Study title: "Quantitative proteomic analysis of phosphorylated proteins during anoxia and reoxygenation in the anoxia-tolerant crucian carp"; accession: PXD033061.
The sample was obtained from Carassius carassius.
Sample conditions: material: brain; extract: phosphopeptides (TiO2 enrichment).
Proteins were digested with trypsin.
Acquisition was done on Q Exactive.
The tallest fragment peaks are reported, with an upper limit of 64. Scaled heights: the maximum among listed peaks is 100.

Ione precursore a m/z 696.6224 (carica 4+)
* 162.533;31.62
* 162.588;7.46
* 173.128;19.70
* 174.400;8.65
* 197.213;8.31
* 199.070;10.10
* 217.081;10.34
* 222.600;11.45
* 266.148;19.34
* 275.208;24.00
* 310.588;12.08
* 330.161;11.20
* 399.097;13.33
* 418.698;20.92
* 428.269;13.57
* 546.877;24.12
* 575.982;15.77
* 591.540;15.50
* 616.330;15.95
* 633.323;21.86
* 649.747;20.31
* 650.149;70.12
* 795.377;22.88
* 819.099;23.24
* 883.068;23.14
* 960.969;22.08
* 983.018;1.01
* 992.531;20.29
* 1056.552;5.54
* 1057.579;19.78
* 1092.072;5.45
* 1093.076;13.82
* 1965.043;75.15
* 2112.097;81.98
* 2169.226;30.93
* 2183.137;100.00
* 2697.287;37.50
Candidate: (+42.01)-SSLGTLAFDEYGRPFIIIKDQDKK
Match confidence: 90%
Modifications: acetylation on the N-terminus | Error: +2.3 ppm | Matched intensity: 39% | Bonds covered: 7 of 23 | From protein: T-complex protein 1 subunit epsilon (LOC113066007, A0A6P6MBN3) | Position in protein: 2-25 | Order not fixed by the main ion series: S1-S2, G4-L6, D9-K19, D20-D22
Ions assigned: b2-18 = 199.070, b2 = 217.081, y2 = 275.208, b3 = 330.161, y5 = 633.323, y16^2 = 983.018, y17^2 = 1056.552, y18^2 = 1092.072, y16 = 1965.043, y17 = 2112.097, y18 = 2183.137